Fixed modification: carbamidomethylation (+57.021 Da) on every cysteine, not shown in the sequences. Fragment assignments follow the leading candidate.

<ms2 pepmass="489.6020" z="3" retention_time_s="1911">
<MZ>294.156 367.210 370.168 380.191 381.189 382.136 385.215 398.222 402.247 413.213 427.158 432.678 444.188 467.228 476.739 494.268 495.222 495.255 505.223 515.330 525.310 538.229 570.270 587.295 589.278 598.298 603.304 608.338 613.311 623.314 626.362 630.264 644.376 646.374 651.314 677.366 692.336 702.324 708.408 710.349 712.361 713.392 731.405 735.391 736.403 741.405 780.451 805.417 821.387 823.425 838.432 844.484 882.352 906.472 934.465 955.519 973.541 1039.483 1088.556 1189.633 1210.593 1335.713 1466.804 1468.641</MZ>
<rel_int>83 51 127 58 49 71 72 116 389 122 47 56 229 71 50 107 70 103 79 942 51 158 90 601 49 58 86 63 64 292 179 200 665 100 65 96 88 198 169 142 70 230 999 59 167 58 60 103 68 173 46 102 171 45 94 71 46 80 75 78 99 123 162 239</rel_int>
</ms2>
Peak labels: 402.25: y3 +NIR | 515.33: y4 +L | 644.38: y5 +E | 731.41: y6 +S | 844.48: y7 +L | 973.54: y8 +E | 1088.56: y9 +D | 613.31: y10^2 +H | 677.37: y11^2 +K | 494.27: b4 | 623.31: b5 +E | 736.40: b6 +L | 823.43: b7 +S | 476.74: b8^2 +E | 385.22: y3-NH3 | 626.36: y5-H2O | 713.39: y6-H2O | 955.52: y8-H2O | 1335.71: y11-H2O | 805.42: b7-H2O | 934.47: b8-H2O | 708.41: a6 | 1466.80: precursor | 381.19: int. KHD | 382.14: int. HDE | 495.22: int. HDEL
Peptide candidates:
* LKHDELSELNIR | 0.99
Monoisotopic mass: 1465.7889 Da
Precursor error: -3.2 ppm
Explained intensity: 57%
Backbone bonds with an ion: 9 of 11
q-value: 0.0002
Precursor neutral mass: 1465.784 Da
Order not fixed by the main ion series: N10-R12

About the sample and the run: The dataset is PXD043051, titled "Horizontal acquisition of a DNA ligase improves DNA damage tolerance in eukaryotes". Biological source: Adineta vaga. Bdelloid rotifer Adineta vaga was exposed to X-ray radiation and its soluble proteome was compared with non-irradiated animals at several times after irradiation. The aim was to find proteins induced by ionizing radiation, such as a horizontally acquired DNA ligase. Sample conditions: material: whole animal soluble protein extract. The protease used was trypsin. Measured on timsTOF Pro.